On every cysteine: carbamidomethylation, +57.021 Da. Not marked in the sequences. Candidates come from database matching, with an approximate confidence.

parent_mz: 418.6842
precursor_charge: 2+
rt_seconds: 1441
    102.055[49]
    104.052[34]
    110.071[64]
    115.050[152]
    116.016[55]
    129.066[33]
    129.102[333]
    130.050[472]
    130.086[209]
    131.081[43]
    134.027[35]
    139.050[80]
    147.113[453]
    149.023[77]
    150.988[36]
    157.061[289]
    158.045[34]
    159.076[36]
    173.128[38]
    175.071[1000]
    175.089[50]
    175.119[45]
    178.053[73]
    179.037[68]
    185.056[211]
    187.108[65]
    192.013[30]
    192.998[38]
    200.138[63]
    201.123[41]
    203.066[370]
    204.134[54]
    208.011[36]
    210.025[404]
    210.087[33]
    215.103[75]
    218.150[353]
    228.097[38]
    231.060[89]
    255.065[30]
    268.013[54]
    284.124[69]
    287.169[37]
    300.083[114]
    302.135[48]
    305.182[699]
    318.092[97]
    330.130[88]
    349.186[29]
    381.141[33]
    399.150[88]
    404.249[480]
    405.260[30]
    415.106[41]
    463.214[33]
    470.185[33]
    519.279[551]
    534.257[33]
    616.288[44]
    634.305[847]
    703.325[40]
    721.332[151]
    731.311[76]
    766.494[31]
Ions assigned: 175.071 is a(2), 634.305 is y(6), 305.182 is y(3), 519.279 is y(5), 404.249 is y(4), 147.113 is y(1), 203.066 is b(2), 218.150 is y(2), 129.102 is y(1)-H2O, 185.056 is b(2)-H2O, 130.086 is y(1)-NH3, 721.332 is y(7), 300.083 is b(3)-H2O, 318.092 is b(3), 231.060 is DD internal, 330.130 is DDV internal, 215.103 is DV internal, 284.124 is DVS-H2O internal, 187.108 is VS internal, 200.138 is y(2)-H2O, 302.135 is DVS internal, 616.288 is y(6)-H2O, 131.081 is SA-CO internal, 201.123 is y(2)-NH3, 415.106 is b(4)-H2O, 703.325 is y(7)-H2O, 287.169 is y(3)-H2O, 159.076 is SA internal
Possible sequences: {"DSDDVSAK": 0.99}
Elemental formula: C32H53N9O17 | Precursor error: -2.5 ppm | Share of listed intensity explained: 70% | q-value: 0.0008 | Residues the ladder does not order: none

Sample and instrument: Proteolytic enzyme: trypsin. Fragmentation was carried out by HCD, with Q Exactive as the instrument.